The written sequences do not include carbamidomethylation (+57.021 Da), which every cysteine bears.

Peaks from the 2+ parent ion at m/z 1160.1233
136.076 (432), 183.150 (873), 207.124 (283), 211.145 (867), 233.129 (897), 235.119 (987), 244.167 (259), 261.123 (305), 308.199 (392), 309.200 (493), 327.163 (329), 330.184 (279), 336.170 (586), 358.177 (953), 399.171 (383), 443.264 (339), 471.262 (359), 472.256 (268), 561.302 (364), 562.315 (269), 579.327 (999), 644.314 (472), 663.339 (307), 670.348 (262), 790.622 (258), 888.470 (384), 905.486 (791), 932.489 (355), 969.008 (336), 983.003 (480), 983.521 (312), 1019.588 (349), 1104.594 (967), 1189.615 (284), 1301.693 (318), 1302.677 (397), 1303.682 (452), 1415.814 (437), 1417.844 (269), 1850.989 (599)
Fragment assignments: 244.167 (y2 +PK) | 579.327 (y5 +PHT) | 905.486 (y8 +PTQ) | 211.145 (b2 +LP) | 308.199 (b3 +P) | 471.262 (b4 +Y) | 1301.693 (b12) | 888.470 (y8-NH3) | 183.150 (a2) | 443.264 (a4) | 336.170 (internal PHT) | 358.177 (internal PPY) | 136.076 (immonium Y)
Match: LPPYPYSSPSLVLPTQPHTPK
How sure: 90%
Modifications: none
Elemental formula: C110H167N25O30
Theoretical neutral mass: 2318.2311 Da
Intensity explained: 40%
Bond coverage: 7 of 20
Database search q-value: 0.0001
Precursor neutral mass: 2318.232 Da
Order not shown by the fragments: L1-P2, P5-V12, P14-Q16, P17-T19, P20-K21

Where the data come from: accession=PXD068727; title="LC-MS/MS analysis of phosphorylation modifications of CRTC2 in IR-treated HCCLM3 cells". Sample: Homo sapiens. CRTC2 pull-down with Dynabeads from irradiated cells; reduction, alkylation, overnight trypsin digestion; EASY-nLC 1200 C18 nano-LC, 130 min gradient; Orbitrap Eclipse, data-dependent acquisition, MS1 60,000 and MS2 15,000 resolution. Experimental condition: strain: HCCLM3; material: cells; treatment: ionizing irradiation; extract: CRTC2 pull-down, tryptic digest. For digestion, trypsin was used. The instrument in this experiment was Orbitrap Eclipse; ions were fragmented by HCD.